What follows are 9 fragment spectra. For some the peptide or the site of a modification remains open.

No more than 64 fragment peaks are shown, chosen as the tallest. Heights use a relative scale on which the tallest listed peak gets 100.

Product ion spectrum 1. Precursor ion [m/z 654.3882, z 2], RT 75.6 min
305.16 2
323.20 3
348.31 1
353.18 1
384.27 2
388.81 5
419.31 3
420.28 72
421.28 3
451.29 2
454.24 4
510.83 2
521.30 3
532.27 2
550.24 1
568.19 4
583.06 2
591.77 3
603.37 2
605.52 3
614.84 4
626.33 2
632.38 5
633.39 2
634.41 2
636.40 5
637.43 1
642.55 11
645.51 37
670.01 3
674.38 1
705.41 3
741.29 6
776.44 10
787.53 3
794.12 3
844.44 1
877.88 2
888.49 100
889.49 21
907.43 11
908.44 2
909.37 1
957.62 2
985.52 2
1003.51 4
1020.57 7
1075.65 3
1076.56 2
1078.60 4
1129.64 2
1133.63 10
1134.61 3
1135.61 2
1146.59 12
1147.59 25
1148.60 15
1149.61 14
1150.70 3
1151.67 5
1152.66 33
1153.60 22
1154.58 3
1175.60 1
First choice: (tmtpro)-N(deam)TLAAMLIR (prob. 95%)
Explained peaks:
- 787.53: y(7)+
- 888.49: y(8)+
- 420.28: b(1)+
- 521.30: b(2)+
- 634.41: b(3)+
- 705.41: b(4)+
- 776.44: b(5)+
- 907.43: b(6)+
- 1020.57: b(7)+
- 1133.63: b(8)+
- 1003.51: b(7)-NH3+
- 645.51: parent-H2O++
- 421.28: b(1)+ isotope
- 908.44: b(6)+ isotope
- 1134.61: b(8)+ isotope

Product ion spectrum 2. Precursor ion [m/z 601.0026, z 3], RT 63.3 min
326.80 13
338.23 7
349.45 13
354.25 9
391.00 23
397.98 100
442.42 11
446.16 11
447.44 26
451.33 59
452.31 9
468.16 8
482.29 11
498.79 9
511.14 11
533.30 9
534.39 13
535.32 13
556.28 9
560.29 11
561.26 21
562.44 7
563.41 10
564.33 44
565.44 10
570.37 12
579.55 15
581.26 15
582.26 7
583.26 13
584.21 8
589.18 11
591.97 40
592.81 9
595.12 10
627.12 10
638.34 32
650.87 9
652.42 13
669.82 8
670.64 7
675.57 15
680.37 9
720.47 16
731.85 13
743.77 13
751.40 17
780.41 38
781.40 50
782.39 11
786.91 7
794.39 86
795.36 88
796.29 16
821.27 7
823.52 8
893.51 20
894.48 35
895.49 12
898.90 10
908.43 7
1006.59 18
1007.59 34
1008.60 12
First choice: (tmtpro)-YIAQLLPHN(deam)EAAR (prob. 90%)
Explained peaks:
- 446.16: y(4)+
- 561.26: y(5)+
- 795.36: y(7)+
- 397.98: y(7)++
- 908.43: y(8)+
- 468.16: b(1)+
- 581.26: b(2)+
- 652.42: b(3)+
- 780.41: b(4)+
- 893.51: b(5)+
- 1006.59: b(6)+
- 595.12: parent-H2O+++
- 562.44: y(5)+ isotope
- 582.26: b(2)+ isotope
- 796.29: y(7)+ isotope

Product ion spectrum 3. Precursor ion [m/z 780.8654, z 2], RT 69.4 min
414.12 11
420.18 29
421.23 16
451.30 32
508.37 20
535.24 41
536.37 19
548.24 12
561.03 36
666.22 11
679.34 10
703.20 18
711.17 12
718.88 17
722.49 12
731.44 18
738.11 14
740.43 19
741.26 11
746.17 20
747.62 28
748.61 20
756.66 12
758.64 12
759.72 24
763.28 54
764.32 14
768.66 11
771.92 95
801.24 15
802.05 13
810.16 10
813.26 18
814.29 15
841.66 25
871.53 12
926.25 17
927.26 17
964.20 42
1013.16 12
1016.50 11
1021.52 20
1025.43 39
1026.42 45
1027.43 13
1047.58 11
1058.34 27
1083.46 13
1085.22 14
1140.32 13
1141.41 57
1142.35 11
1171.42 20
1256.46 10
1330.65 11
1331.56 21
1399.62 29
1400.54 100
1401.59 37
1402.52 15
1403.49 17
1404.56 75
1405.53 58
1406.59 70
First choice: (tmtpro)-DDC(mmts)ELMLQSR selected as M+1 (prob. 30%)
Explained peaks:
- 747.62: y(6)+
- 1025.43: y(8)+
- 1140.32: y(9)+
- 420.18: b(1)+
- 535.24: b(2)+
- 813.26: b(4)+
- 926.25: b(5)+
- 666.22: b(3)-H2O+
- 536.37: b(2)+ isotope

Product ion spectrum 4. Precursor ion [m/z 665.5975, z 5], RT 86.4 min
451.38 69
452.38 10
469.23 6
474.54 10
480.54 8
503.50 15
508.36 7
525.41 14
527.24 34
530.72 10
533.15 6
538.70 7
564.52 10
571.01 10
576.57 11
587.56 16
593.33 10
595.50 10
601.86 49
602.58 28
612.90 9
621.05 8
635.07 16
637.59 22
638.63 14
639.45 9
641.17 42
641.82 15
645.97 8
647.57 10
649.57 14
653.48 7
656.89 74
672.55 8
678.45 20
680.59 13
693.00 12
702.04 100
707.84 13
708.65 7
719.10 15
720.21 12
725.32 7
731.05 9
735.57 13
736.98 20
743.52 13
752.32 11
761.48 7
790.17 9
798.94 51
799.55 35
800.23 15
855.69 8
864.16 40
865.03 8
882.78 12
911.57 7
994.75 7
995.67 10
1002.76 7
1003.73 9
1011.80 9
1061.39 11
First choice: (tmtpro)-VK(tmtpro)TPSFGISAPQVSIPDVNVNLK(tmtpro) selected as M+1 (prob. 90%)
Explained peaks:
- 451.38: y(1)+
- 564.52: y(2)+
- 678.45: y(3)+
- 601.86: y(8)++
- 702.04: y(10)++
- 864.16: y(13)++
- 469.23: b(3)++
- 635.07: b(6)++
- 798.94: b(10)++
- 911.57: b(12)++
- 1061.39: b(15)++
- 452.38: y(1)+ isotope

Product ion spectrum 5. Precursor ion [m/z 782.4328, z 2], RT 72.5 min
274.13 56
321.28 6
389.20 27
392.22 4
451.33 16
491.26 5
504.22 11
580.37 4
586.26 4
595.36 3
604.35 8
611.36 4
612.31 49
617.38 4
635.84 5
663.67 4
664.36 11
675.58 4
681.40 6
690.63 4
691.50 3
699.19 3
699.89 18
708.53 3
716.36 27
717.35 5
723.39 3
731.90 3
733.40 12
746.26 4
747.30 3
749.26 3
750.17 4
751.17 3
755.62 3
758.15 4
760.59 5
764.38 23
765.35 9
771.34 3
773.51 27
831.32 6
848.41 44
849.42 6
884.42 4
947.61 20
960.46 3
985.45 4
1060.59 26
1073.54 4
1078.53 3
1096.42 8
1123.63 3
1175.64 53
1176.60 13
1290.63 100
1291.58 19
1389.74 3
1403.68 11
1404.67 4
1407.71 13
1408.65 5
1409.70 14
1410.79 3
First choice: (tmtpro)-SVIEDVIN(deam)DVR (prob. 99%)
Explained peaks:
- 274.13: y(2)+
- 389.20: y(3)+
- 504.22: y(4)+
- 617.38: y(5)+
- 716.36: y(6)+
- 831.32: y(7)+
- 960.46: y(8)+
- 1073.54: y(9)+
- 392.22: b(1)+
- 491.26: b(2)+
- 604.35: b(3)+
- 733.40: b(4)+
- 848.41: b(5)+
- 947.61: b(6)+
- 1060.59: b(7)+
- 1175.64: b(8)+
- 1290.63: b(9)+
- 1389.74: b(10)+
- 586.26: b(3)-H2O+
- 773.51: parent-H2O++
- 717.35: y(6)+ isotope
- 849.42: b(5)+ isotope
- 1176.60: b(8)+ isotope
- 1291.58: b(9)+ isotope

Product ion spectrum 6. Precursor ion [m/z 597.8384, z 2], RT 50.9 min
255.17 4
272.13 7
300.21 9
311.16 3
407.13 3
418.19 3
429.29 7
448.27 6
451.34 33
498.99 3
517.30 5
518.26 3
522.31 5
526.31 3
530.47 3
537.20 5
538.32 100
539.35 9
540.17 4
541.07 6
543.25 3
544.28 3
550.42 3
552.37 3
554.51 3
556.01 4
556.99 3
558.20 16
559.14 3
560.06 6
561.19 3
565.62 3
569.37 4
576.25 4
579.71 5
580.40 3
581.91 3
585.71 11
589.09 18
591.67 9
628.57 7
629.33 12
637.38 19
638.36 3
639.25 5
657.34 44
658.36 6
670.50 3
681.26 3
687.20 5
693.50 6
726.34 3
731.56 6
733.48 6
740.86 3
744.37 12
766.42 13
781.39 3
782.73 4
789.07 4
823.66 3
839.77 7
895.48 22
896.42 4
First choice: WLEEVSK(tmtpro) (prob. 95%)
Explained peaks:
- 451.34: y(1)+
- 538.32: y(2)+
- 637.38: y(3)+
- 766.42: y(4)+
- 895.48: y(5)+
- 300.21: b(2)+
- 429.29: b(3)+
- 558.20: b(4)+
- 657.34: b(5)+
- 744.37: b(6)+
- 639.25: b(5)-H2O+
- 726.34: b(6)-H2O+
- 272.13: a(2)+
- 629.33: a(5)+
- 589.09: parent-H2O++
- 539.35: y(2)+ isotope
- 559.14: b(4)+ isotope
- 638.36: y(3)+ isotope
- 658.36: b(5)+ isotope
- 896.42: y(5)+ isotope

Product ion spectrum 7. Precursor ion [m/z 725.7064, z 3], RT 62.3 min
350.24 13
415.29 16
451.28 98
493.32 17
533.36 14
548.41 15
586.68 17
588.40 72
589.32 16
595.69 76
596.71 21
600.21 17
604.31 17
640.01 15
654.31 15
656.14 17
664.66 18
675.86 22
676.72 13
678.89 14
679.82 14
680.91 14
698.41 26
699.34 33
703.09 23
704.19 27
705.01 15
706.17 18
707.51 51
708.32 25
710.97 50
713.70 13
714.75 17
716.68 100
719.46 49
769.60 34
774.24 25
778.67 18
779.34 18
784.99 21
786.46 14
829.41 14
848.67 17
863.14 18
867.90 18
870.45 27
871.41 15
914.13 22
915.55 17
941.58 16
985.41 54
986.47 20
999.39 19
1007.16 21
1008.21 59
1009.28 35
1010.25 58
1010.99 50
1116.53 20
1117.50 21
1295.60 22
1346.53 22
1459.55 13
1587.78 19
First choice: (tmtpro)-EMGFTN(deam)MTEIQHK(tmtpro) (prob. 99%)
Explained peaks:
- 451.28: y(1)+
- 588.40: y(2)+
- 716.68: y(3)+
- 829.41: y(4)+
- 415.29: y(4)++
- 595.69: y(7)++
- 704.19: y(9)++
- 769.60: b(4)+
- 870.45: b(5)+
- 985.41: b(6)+
- 493.32: b(6)++
- 1116.53: b(7)+
- 1346.53: b(9)+
- 1459.55: b(10)+
- 1587.78: b(11)+
- 863.14: b(12)++
- 698.41: y(3)-H2O+
- 941.58: y(5)-NH3+
- 604.31: b(3)-H2O+
- 589.32: y(2)+ isotope
- 986.47: b(6)+ isotope

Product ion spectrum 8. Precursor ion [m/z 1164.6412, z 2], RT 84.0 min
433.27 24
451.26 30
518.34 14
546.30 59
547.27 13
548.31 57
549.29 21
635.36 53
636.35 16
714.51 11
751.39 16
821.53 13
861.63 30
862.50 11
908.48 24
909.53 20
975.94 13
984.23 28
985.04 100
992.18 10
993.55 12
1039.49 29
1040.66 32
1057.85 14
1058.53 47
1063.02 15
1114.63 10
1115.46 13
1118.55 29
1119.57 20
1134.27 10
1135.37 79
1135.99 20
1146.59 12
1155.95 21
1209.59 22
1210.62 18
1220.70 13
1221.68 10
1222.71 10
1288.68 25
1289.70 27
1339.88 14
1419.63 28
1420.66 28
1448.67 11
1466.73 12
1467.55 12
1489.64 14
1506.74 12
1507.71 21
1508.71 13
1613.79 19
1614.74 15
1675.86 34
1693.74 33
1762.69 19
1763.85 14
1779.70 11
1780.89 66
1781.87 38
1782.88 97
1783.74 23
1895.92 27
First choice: (tmtpro)-QLPAFQEGIMSWSPK(tmtpro) selected as M+1 (prob. 99%)
Explained peaks:
- 451.26: y(1)+
- 548.31: y(2)+
- 635.36: y(3)+
- 821.53: y(4)+
- 908.48: y(5)+
- 1039.49: y(6)+
- 1209.59: y(8)+
- 1466.73: y(10)+
- 1613.79: y(11)+
- 1781.87: y(13)+
- 433.27: b(1)+
- 546.30: b(2)+
- 714.51: b(4)+
- 861.63: b(5)+
- 1118.55: b(7)+
- 1288.68: b(9)+
- 1419.63: b(10)+
- 1506.74: b(11)+
- 1448.67: y(10)-H2O+
- 1489.64: b(11)-NH3+
- 518.34: a(2)+
- 547.27: b(2)+ isotope
- 549.29: y(2)+ isotope
- 636.35: y(3)+ isotope
- 862.50: b(5)+ isotope
- 1119.57: b(7)+ isotope
- 1210.62: y(8)+ isotope
- 1420.66: b(10)+ isotope
- 1467.55: y(10)+ isotope
- 1614.74: y(11)+ isotope

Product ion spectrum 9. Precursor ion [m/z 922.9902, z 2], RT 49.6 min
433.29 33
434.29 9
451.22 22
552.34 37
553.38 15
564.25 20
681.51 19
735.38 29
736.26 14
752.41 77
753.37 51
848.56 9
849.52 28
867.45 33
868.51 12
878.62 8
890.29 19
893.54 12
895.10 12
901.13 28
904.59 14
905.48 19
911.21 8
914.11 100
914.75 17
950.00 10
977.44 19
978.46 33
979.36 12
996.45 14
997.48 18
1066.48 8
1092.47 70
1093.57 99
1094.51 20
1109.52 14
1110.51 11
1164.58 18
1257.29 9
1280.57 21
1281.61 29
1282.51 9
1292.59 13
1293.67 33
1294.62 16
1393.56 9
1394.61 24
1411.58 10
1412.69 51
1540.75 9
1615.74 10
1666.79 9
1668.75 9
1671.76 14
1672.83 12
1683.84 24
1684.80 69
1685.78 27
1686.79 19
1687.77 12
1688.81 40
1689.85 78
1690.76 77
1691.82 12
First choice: (tmtpro)-QMGNLEDAETK(tmtpro) selected as M+1 (prob. 95%)
Explained peaks:
- 451.22: y(1)+
- 552.34: y(2)+
- 681.51: y(3)+
- 752.41: y(4)+
- 867.45: y(5)+
- 996.45: y(6)+
- 1109.52: y(7)+
- 1280.57: y(9)+
- 1411.58: y(10)+
- 564.25: b(2)+
- 735.38: b(4)+
- 848.56: b(5)+
- 977.44: b(6)+
- 1092.47: b(7)+
- 1292.59: b(9)+
- 1393.56: b(10)+
- 1394.61: y(10)-NH3+
- 433.29: b(1)+ or y(1)-H2O+
- 553.38: y(2)+ isotope
- 736.26: b(4)+ isotope
- 868.51: y(5)+ isotope
- 1110.51: y(7)+ isotope

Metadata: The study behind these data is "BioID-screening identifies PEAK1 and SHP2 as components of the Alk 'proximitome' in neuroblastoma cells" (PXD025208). Taxon: Homo sapiens. Experimental condition: strain: neuroblastoma cell line expressing inducible ALK-BirA*; material: cells; extract: streptavidin pull-down of biotinylated proteins. Proteins were cut into peptides with trypsin. Instrument = Orbitrap Fusion Lumos; fragmentation = CID. Low-resolution MS/MS; allow 0.5 m/z on fragment masses.